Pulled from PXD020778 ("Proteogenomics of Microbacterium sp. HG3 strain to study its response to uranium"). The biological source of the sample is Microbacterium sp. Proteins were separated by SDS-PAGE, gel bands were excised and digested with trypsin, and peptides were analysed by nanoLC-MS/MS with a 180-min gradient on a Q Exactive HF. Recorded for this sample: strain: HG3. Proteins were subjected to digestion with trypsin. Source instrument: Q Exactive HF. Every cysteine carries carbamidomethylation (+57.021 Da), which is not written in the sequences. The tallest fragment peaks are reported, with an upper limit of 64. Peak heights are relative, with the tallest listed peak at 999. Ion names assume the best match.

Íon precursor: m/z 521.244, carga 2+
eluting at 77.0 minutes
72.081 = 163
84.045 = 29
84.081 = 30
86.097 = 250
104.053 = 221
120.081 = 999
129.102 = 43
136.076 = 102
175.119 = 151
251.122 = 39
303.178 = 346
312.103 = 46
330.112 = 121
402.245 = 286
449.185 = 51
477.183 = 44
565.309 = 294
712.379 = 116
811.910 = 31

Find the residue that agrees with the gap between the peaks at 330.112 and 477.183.
Gap 147.071: phenylalanine (F), residue mass 147.068.

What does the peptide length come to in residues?
Residue count: 9.

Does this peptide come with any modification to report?
Yes, the following: cyclisation to pyroglutamate on the N-terminus.

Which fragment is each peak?
72.081 imm. V | 84.045 a1 | 104.053 imm. M | 120.081 imm. F | 136.076 imm. Y | 175.119 y1 | 303.178 y3 | 312.103 b3-H2O | 330.112 b3 | 402.245 y4 | 449.185 a4 | 477.183 b4 | 565.309 y5 | 712.379 y6

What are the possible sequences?
(-17.03)-QSMFYVGAR 99%

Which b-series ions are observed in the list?
b3 and b4.